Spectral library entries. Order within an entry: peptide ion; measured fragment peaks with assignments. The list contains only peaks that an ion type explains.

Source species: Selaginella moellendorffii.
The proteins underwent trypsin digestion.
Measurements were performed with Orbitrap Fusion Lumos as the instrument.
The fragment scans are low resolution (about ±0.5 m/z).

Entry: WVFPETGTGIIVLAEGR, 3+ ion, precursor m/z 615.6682
232.2 59 y2
361.2 224 y3
362.2 36 y3 M+1
379.5 54 y7^2+
432.4 659 y4
544.8 85 b10^2+
545.5 532 y5
546.5 86 y5 M+1
592.7 34 b11-H2O^2+
601.7 490 b11^2+
644.6 376 y6
645.6 91 y6 M+1
651.2 962 b12^2+
706.9 63 y14^2+
707.8 999 b13^2+
743.3 644 b14^2+
757.7 147 y7
758.7 62 y7 M+1
780.7 186 y15^2+
807.9 140 b15^2+
975.8 107 b9
1088.8 247 b10
1089.8 124 b10 M+1
1201.9 157 b11
1202.9 83 b11 M+1
1301.0 136 b12
1302.0 62 b12 M+1
Confidence: confident

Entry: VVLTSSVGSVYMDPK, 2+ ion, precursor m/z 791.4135
653.5 235 y5
692.6 254 y13^2+
782.6 939 p-H2O^2+
896.7 999 y8
897.7 271 y8 M+1
995.6 225 y9
Confidence: confident

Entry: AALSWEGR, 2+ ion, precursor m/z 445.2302
256.2 163 b3
343.4 192 b4
361.3 184 y3
374.4 999 y6^2+
436.3 623 p-H2O^2+
529.4 80 b5
547.4 495 y4
548.3 180 y4 M+1
634.5 983 y5
635.4 368 y5 M+1
658.5 86 b6
747.5 598 y6
748.5 252 y6 M+1
801.5 140 y7-NH3
Confidence: confident

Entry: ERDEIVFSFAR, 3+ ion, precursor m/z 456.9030
229.3 177 y2-NH3
314.3 656 y5^2+
364.0 325 y6^2+
371.8 697 b6^2+
393.3 260 y3
445.3 825 b7^2+
480.3 464 y4
530.5 235 b4
627.4 999 y5
628.5 540 y5 M+1
643.5 458 b5
742.6 550 b6
Confidence: confident